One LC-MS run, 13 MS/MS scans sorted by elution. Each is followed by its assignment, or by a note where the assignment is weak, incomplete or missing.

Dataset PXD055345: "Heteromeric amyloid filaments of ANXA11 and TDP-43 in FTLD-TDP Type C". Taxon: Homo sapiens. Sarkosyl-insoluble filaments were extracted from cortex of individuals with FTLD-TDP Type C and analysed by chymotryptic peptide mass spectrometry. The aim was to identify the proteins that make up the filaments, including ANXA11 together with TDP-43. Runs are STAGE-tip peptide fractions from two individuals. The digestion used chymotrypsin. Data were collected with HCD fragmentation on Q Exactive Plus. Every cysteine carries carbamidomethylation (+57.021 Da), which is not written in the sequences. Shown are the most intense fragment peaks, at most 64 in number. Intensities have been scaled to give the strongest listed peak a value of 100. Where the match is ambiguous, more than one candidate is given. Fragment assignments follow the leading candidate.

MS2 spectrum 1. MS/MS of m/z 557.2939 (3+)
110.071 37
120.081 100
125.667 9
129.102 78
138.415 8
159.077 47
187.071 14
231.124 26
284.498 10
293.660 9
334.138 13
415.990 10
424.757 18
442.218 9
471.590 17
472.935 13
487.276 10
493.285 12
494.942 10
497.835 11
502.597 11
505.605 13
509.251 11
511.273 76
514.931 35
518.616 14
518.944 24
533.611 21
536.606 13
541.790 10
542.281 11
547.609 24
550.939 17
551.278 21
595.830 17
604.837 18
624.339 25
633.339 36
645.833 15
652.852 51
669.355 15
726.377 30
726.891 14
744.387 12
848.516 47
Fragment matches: no assignments
Proposed peptide: unassigned
Measured neutral mass: 1668.860 Da

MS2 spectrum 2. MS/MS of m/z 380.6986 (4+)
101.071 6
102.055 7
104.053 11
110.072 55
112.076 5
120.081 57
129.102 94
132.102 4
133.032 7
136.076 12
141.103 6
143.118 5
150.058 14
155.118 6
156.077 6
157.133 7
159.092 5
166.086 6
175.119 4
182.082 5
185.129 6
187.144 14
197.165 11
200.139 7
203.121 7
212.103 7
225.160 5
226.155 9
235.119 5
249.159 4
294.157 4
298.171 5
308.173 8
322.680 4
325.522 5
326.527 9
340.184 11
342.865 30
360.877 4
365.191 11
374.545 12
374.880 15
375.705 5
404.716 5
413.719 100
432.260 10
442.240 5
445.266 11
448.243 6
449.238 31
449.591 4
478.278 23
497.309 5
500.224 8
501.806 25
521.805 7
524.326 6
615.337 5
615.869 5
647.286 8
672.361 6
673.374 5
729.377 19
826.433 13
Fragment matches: no assignments
Proposed peptide: not identified
Measured neutral mass: 1518.765 Da
Several fragments fit a peptide of similar m/z: KLAPGGHVGRF (3+), giving y(1) 166.086, y(4) 478.278, y(5) 615.337, y(6) 672.361, y(7) 729.377, y(8) 826.433

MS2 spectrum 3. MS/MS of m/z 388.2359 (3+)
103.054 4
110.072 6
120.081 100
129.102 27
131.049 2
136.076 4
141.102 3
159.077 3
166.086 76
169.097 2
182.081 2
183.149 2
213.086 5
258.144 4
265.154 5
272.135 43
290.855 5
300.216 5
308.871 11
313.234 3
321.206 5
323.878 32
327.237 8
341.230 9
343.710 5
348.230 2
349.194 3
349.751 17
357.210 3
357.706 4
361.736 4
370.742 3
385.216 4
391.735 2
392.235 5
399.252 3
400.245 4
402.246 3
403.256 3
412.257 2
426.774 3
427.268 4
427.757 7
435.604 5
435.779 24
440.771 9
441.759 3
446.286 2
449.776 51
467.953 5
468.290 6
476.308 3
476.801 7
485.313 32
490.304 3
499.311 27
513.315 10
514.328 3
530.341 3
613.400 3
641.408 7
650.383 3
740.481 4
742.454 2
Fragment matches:
120.081: imm. F
159.077: int(TG)
166.086: y(1)
258.144: int(TGV)
265.154: y(2)
272.135: b(2)
321.206: b(5)(2+)
357.210: int(DIK)
385.216: b(3)
400.245: b(7)(2+)
440.771: b(8)-H2O(2+)
446.286: y(8)(2+)
449.776: b(8)(2+)
490.304: b(9)-H2O(2+)
499.311: b(9)(2+)
513.315: b(4)
641.408: b(5)
650.383: y(6)
742.454: b(6)
Proposed peptide: RDIKKTGVVF (confident)
PTMs: none
Precursor error: -1.0 ppm
Measured neutral mass: 1161.686 Da
Residues whose order the peaks leave open: R1-D2

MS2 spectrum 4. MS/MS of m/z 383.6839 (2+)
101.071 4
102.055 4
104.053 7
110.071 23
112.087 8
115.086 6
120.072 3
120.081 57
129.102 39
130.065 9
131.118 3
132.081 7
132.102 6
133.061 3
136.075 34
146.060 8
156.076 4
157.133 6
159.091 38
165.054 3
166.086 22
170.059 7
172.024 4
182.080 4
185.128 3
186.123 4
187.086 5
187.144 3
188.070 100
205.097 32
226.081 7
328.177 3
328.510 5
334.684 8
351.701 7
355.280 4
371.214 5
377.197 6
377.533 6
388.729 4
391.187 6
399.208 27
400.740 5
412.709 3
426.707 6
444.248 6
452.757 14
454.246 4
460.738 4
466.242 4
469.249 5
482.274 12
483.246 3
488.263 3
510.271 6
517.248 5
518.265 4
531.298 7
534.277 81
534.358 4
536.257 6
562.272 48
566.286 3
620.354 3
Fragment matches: no assignments
Proposed peptide: unknown
Measured neutral mass: 765.353 Da

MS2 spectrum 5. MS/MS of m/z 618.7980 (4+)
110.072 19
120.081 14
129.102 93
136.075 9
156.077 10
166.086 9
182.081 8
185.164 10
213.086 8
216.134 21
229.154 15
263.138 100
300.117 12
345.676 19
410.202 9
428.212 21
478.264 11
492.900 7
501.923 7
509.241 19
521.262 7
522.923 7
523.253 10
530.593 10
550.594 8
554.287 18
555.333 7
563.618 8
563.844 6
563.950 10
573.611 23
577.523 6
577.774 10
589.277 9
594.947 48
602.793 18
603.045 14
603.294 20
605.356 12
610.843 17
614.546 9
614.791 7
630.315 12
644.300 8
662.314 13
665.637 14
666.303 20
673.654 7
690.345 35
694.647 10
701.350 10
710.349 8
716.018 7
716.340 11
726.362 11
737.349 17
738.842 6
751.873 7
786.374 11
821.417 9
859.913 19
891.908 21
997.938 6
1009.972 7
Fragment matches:
120.081: imm. F
166.086: y(1)
263.138: y(2)
300.117: int(PDS)
345.676: y(6)(2+)
428.212: int(PDSK)
478.264: y(4)
522.923: b(12)(3+)
523.253: b(12)(3+) isotope
594.947: b(14)(3+)
602.793: precursor-CH4SO(4+)
603.045: precursor-CH4SO(4+) isotope
603.294: precursor-CH4SO(4+) 2nd isotope
614.546: precursor-NH3(4+)
662.314: b(10)(2+)
665.637: b(16)(3+)
690.345: y(6)
694.647: b(17)(3+)
726.362: b(11)(2+)
737.349: b(18)(3+)
891.908: b(14)(2+)
997.938: b(16)(2+)
Proposed peptide: RRCKLEEM(ox)GFKDTDPDSKPF (fairly confident)
PTMs: oxidation on M8
Precursor error: +2.2 ppm
Measured neutral mass: 2471.163 Da
Residues whose order the peaks leave open: R1-F10, T13-D14, P15-D16

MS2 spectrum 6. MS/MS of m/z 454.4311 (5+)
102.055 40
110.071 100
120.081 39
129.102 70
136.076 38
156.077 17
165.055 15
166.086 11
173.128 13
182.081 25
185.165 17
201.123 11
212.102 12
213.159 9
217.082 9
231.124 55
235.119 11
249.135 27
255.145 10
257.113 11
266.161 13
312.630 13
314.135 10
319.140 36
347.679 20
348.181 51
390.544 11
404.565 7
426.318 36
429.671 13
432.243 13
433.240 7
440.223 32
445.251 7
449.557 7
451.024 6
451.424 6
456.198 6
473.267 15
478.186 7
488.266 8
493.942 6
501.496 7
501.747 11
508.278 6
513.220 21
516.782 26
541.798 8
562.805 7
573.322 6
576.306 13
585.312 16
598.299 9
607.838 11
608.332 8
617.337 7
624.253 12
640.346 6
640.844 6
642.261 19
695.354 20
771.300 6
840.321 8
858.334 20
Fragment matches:
102.055: imm. E
110.071: imm. H
136.076: imm. Y
182.081: y(1)
249.135: b(2)-NH3
257.113: y(4)(2+)
266.161: b(2)
312.630: y(5)-H2O(2+)
319.140: y(2)
429.671: y(7)(2+)
433.240: b(11)(3+)
451.024: precursor-NH3(5+)
456.198: y(3)
513.220: y(4)
624.253: y(5)-H2O
640.346: b(11)-H2O(2+)
640.844: b(11)-NH3(2+)
642.261: y(5)
771.300: y(6)
840.321: y(7)-H2O
858.334: y(7)
Proposed peptide: KHPNIVRLHDSISEEGHHY (confident)
PTMs: none
Precursor error: -0.2 ppm
Measured neutral mass: 2267.119 Da
Residues whose order the peaks leave open: K1-H2, P3-S11

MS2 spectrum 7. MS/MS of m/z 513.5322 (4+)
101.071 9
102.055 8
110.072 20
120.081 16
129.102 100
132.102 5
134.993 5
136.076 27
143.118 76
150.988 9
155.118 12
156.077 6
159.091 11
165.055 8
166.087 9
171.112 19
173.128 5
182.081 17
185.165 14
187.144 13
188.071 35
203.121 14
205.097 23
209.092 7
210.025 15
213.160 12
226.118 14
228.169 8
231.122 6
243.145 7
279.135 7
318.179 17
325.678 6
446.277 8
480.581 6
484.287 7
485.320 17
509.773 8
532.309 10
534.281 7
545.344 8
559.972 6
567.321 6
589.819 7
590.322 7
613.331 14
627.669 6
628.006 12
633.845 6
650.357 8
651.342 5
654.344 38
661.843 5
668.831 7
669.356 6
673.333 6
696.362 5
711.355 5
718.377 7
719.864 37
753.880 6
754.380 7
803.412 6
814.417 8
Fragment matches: no assignments
Proposed peptide: none found
Measured neutral mass: 2050.100 Da

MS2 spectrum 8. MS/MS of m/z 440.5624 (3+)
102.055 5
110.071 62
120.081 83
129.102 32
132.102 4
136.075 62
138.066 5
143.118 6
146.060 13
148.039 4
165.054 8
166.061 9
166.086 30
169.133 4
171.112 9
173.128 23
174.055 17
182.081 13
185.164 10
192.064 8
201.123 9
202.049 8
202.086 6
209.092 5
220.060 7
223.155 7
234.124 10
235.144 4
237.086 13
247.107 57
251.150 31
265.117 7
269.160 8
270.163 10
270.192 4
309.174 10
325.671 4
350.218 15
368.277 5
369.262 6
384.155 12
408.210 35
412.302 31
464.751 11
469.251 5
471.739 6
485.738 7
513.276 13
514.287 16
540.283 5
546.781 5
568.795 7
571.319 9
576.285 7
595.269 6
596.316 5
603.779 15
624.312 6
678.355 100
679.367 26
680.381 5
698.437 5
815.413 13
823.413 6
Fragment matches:
102.055: a(1)
110.071: imm. H
120.081: imm. F
136.075: imm. Y
166.086: y(1)
223.155: int(LH-CO)
251.150: int(LH)
265.117: a(2)
350.218: int(VLH)
408.210: y(7)(2+)
464.751: y(8)(2+)
513.276: int(PRTTG)
514.287: y(9)(2+)
540.283: b(9)-H2O(2+)
568.795: b(10)-H2O(2+)
624.312: b(5)-H2O
678.355: y(6)
815.413: y(7)
Proposed peptide: EYVLHPRTTGF (fairly confident)
PTMs: none
Precursor error: -1.2 ppm
Measured neutral mass: 1318.665 Da
Residues whose order the peaks leave open: E1-Y2, P6-G10

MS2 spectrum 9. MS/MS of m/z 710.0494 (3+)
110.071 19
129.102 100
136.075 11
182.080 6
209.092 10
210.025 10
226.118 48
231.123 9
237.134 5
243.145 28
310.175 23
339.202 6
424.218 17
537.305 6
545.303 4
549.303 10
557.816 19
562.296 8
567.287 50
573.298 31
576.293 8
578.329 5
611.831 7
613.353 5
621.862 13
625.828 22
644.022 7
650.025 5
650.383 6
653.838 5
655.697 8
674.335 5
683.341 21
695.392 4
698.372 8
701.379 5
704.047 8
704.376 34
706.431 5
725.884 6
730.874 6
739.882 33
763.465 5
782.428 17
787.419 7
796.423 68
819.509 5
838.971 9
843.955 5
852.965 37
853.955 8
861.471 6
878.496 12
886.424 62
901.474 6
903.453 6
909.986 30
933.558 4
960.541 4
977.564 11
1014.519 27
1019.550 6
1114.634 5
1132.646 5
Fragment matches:
110.071: imm. H
136.075: imm. Y
182.080: y(1)
237.134: int(HV)
243.145: int(NK)
310.175: y(2)
424.218: y(3)
537.305: y(4)
545.303: a(5)
549.303: y(9)-NH3(2+)
557.816: y(9)(2+)
567.287: b(10)-H2O(2+)
573.298: b(5)
576.293: b(10)(2+)
613.353: y(10)-NH3(2+)
621.862: y(10)(2+)
625.828: b(11)(2+)
650.383: y(5)
674.335: b(12)-H2O(2+)
683.341: b(12)(2+)
704.047: precursor-H2O(3+)
704.376: precursor-NH3(3+)
730.874: b(13)-H2O(2+)
739.882: b(13)(2+)
763.465: y(6)
787.419: b(14)-H2O(2+)
796.423: b(14)(2+)
843.955: b(15)-H2O(2+)
852.965: b(15)(2+)
861.471: y(7)-NH3
878.496: y(7)
886.424: b(8)
901.474: b(16)-NH3(2+)
909.986: b(16)(2+)
960.541: y(8)-NH3
977.564: y(8)
1014.519: b(9)
Proposed peptide: SDRTIPTDKHVDLLINKY (confident)
PTMs: none
Precursor error: -2.8 ppm
Measured neutral mass: 2127.126 Da
Residues whose order the peaks leave open: S1-I5, P6-D8

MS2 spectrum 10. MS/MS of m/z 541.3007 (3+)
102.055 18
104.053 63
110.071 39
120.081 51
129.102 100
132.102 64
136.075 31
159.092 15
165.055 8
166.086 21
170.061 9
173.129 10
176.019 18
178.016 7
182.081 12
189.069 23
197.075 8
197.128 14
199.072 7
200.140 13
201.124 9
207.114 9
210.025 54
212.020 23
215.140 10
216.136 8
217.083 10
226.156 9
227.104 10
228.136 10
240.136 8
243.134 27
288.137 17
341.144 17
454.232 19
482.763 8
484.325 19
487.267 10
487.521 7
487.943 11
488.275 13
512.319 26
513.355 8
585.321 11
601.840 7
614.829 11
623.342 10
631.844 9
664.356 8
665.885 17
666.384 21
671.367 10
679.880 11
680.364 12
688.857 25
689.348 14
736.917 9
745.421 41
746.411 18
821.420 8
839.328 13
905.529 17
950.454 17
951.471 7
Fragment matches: no assignments
Proposed peptide: no confident match
Measured neutral mass: 1620.880 Da

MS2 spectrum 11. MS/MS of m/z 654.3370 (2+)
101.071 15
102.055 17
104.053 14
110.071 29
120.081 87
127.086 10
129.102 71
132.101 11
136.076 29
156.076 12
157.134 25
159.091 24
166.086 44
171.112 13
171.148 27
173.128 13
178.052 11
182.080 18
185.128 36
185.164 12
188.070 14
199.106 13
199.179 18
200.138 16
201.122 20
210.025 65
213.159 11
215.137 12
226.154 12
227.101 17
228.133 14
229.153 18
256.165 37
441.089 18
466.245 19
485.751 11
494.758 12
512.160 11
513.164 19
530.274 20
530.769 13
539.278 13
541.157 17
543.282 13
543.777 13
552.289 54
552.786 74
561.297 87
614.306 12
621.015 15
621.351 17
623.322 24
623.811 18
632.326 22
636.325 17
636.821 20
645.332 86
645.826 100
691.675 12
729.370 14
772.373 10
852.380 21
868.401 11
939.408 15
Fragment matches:
120.081: imm. F
157.134: a(2)
166.086: y(1)
185.128: b(2)
256.165: b(3)
645.332: precursor-H2O(2+)
645.826: precursor-NH3(2+)
Proposed peptide: ALAISPDSKVCF (leaning)
Measured neutral mass: 1306.659 Da

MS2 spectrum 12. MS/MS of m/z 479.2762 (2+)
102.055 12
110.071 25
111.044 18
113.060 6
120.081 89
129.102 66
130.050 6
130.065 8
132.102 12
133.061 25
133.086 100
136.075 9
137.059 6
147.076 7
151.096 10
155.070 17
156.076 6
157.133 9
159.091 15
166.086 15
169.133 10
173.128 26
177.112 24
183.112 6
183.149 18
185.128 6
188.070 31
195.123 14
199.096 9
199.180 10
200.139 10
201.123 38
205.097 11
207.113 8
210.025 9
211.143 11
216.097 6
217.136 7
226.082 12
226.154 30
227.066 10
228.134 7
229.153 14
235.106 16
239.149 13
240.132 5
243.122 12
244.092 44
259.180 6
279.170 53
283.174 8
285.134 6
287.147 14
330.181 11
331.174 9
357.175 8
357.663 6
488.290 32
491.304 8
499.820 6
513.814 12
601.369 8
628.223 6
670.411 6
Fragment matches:
132.102: y(1)
216.097: a(2)
226.082: b(2)-H2O
227.066: b(2)-NH3
244.092: b(2)
357.175: b(3)
488.290: y(4)
601.369: y(5)
Proposed peptide: DQIIPKML (leaning)
Measured neutral mass: 956.538 Da

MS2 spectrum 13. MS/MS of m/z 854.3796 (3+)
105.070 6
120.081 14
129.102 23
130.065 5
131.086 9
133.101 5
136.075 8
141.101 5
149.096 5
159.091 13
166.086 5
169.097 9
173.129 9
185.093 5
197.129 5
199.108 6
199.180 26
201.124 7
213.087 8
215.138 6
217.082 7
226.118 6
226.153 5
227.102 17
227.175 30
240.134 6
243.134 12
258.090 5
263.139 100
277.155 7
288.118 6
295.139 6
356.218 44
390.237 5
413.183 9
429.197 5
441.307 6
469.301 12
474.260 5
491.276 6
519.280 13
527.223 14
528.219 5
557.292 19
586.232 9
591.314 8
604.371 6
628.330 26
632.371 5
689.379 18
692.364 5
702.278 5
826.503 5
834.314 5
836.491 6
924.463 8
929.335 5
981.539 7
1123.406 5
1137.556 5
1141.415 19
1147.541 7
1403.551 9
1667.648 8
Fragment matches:
120.081: imm. F
136.075: imm. Y
159.091: imm. W
166.086: y(1)
199.180: a(2)
227.175: b(2)
263.139: y(2)
356.218: b(3)
413.183: int(PEW)
441.307: a(4)
469.301: b(4)
519.280: int(LEIY)
527.223: int(PEWN)
604.371: a(5)
632.371: b(5)
702.278: y(13)(2+)
1403.551: y(13)
Proposed peptide: LLEIYPEWNPDNDTGHTMGDPF (fairly confident)
PTMs: none
Precursor error: -1.8 ppm
Measured neutral mass: 2560.117 Da
Residues whose order the peaks leave open: P6-N9, P10-D20